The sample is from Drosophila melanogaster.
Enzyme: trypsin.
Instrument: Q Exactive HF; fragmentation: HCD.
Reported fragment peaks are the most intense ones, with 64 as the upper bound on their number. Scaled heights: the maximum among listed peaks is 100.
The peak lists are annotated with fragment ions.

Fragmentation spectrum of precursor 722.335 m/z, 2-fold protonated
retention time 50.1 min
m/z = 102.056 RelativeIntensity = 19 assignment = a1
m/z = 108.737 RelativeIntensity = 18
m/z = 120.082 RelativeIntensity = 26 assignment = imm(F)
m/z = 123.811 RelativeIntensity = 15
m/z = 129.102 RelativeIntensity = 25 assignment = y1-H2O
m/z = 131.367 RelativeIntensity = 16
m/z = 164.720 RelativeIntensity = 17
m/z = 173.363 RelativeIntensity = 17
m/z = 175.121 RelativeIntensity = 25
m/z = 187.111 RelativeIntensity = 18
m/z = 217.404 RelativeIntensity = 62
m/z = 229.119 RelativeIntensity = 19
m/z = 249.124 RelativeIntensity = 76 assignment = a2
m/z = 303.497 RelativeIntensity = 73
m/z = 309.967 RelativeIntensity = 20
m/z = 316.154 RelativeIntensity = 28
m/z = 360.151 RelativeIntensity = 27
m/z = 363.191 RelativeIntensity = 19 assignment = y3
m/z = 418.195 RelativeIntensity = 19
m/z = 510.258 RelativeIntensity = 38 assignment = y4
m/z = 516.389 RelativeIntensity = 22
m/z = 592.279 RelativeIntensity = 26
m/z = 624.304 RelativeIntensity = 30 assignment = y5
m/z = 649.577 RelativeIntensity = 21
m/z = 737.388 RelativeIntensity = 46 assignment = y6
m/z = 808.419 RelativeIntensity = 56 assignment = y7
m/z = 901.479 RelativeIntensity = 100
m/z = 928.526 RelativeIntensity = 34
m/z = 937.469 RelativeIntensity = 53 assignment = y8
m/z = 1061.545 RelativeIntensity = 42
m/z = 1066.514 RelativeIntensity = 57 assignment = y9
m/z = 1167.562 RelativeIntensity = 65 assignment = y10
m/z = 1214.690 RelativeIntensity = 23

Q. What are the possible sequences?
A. EFTEEALNFTDK
Match confidence: almost certain

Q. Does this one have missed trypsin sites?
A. None.

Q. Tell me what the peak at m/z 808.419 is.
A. m/z 808.419 is due to y7, that is, the last 7 residues (ALNFTDK), charge 1+.

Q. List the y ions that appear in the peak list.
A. y3, y4, y5, y6, y7, y8, y9 and y10.

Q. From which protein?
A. SD14666p (CG4098, Q8MQV8), residues 210 to 221 (not unique: other genes encoding it, 1).